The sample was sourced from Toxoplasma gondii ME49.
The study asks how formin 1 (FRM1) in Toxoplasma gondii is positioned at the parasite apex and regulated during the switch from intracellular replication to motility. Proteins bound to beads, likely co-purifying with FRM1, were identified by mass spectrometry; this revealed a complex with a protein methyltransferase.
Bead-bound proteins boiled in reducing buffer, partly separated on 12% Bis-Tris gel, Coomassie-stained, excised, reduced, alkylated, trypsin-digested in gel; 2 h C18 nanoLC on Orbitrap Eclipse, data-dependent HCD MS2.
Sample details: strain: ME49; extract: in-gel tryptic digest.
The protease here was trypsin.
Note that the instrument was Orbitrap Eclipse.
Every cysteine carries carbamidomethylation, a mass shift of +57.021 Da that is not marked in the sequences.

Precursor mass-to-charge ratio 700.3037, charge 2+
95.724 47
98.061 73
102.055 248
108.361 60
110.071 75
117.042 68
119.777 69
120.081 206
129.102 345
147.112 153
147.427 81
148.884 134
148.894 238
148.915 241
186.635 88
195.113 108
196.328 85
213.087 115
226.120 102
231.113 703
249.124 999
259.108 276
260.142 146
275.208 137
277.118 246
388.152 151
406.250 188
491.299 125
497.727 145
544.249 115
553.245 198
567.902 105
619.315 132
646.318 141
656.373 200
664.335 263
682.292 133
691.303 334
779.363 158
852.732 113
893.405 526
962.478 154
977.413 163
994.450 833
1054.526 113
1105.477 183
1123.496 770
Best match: EFETNDEEMKK, probability 99%
PTMs: none | Calculated monoisotopic mass: 1398.5973 Da | Matched intensity: 66% | Species: Toxoplasma gondii | Order not shown by the fragments: E1-F2
Ions assigned: 102.055 = a1, 120.081 = imm. F, 129.102 = y1-H2O, 147.112 = y1, 249.124 = a2, 259.108 = b2-H2O, 260.142 = int(MK), 275.208 = y2, 277.118 = b2, 388.152 = b3-H2O, 406.250 = y3, 497.727 = y8++, 553.245 = y9-H2O++, 646.318 = y5-H2O, 664.335 = y5, 691.303 = precursor-H2O++, 779.363 = y6, 893.405 = y7, 977.413 = y8-NH3, 994.450 = y8, 1105.477 = y9-H2O, 1123.496 = y9